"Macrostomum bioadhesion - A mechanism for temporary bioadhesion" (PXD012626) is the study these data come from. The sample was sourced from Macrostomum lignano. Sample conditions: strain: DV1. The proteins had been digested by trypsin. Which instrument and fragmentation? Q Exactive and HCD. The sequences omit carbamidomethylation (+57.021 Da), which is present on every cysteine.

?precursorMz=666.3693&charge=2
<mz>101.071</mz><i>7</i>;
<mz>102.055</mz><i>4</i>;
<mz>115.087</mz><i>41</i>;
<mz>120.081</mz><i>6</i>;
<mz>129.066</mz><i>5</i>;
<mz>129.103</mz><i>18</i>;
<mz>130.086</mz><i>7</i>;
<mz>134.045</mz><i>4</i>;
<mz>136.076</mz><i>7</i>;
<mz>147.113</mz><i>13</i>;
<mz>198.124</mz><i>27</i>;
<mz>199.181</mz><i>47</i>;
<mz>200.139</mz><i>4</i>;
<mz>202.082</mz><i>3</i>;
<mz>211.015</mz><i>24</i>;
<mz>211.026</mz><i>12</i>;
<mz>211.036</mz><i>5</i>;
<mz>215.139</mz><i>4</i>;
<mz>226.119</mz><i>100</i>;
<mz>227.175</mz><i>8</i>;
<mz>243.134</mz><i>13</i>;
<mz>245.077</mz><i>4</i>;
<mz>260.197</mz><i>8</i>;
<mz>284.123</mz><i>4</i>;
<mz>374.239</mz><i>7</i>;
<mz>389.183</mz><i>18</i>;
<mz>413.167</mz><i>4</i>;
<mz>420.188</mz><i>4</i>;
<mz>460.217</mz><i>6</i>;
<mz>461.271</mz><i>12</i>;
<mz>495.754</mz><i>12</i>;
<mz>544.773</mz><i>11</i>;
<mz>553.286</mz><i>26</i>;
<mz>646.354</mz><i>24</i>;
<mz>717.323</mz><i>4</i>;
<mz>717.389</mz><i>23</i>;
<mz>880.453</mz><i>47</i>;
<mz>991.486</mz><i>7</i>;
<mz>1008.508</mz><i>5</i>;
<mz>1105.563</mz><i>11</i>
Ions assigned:
147.113: y(1) +K
260.197: y(2) +L
374.239: y(3) +N
461.271: y(4) +S
646.354: y(6) +GQ
717.389: y(7) +A
880.453: y(8) +Y
1008.508: y(9) +Q
1105.563: y(10) +P
553.286: y(10)++
227.175: b(2) +LI
129.103: y(1)-H2O
130.086: y(1)-NH3
991.486: y(9)-NH3
495.754: y(9)-H2O++
544.773: y(10)-NH3++
199.181: a(2)
129.066: internal AG
198.124: internal PQ-CO
202.082: internal SN
226.119: internal PQ
389.183: internal PQY
420.188: internal QYAG
460.217: internal PQYA
101.071: imm Q
136.076: imm Y
Match: LIPQYAGQSNLK
Reliability: near certain
Other contenders: none
PTMs: none; Formula: C60H98N16O18; Intensity explained: 78%; Backbone bonds with an ion: 9 of 11; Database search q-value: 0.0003; Observed mass: 1330.724 Da; Residues whose order the peaks leave open: G7-Q8